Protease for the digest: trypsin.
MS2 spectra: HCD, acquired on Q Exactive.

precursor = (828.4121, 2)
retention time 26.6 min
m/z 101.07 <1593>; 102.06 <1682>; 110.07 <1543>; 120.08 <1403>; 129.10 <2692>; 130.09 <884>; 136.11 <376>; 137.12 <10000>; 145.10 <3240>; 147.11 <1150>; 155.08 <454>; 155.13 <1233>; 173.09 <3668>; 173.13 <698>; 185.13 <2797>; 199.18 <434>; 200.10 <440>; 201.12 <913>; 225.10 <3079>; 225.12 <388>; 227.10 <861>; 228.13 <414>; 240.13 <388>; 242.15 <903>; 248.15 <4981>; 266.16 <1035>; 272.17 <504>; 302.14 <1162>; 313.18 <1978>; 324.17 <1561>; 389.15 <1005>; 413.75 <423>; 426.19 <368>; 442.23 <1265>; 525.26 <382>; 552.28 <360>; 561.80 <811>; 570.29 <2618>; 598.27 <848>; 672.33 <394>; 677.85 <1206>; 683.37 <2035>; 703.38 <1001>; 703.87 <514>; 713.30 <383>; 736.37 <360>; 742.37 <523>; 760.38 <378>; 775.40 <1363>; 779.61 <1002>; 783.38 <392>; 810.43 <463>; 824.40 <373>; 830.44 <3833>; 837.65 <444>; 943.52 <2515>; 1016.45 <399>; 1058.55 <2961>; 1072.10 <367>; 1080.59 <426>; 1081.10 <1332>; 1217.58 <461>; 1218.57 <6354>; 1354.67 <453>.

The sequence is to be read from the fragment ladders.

The 2+ precursor ion, m/z 828.4121, has neutral mass 1654.810 Da.

y ladder from the C-terminus, baseline water + proton = 19.018:
y1 185.13: +166.11 = R(+10.01)
y ion 313.18: +128.05 = possibly Q, or A + G (order not shown)
y ion 442.23: +129.05 = E
y ion 570.29: +128.06 = Q
y ion 683.37: +113.08 = L/I
y ion 830.44: +147.07 = F
y ion 943.52: +113.08 = L/I
y ion 1058.55: +115.03 = D
y ion 1218.57: +160.02 = C(+57.02)
y ion 1354.67: +136.10 = K(+8.01)
Mass difference, last y ion to MH+: 301.15 = a gap, left open

b series, read from the N-terminus, starting from a proton (1.007):
b2 173.09: +172.08 = possibly A + T (order not shown)
b3 302.14: +129.05 = E
b ion 598.27: +296.13 = a gap, left open
b ion 713.30: +115.03 = D

From these steps alone: [gap 172.08]EK[Label:13C(6)15N(2)]C[Carbamidomethyl]DLFLQE[gap 128.05]R[Label:13C(6)15N(4)]. Leu and Ile weigh the same, so both are written L.

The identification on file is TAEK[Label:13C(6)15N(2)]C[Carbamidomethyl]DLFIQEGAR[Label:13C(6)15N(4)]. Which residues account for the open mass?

Gap 172.08 -> TA (172.085)
Gap 128.05 -> GA (128.059)
Whole peptide: calculated 1654.810 Da, measured 1654.810.

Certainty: 0.99
Labelled peaks:
- Q immonium, 101.07
- E immonium, 102.06
- F immonium, 120.08
- a2, 145.10
- b2-H2O, 155.08
- b2, 173.09
- y1, 185.13
- internal-IQ, 242.15
- internal-EK[Label:13C(6)15N(2)]-H2O, 248.15
- internal-EK[Label:13C(6)15N(2)], 266.16
- b3, 302.14
- y3, 313.18
- internal-C[Carbamidomethyl]DL, 389.15
- internal-EK[Label:13C(6)15N(2)]C[Carbamidomethyl], 426.19
- y4, 442.23
- y5-H2O, 552.28
- y5, 570.29
- b5, 598.27
- b11 2+, 672.33
- y11 2+, 677.85
- y6, 683.37
- b6, 713.30
- y12 2+, 742.37
- y7, 830.44
- y8, 943.52
- y9, 1058.55
- y10, 1218.57
- y11, 1354.67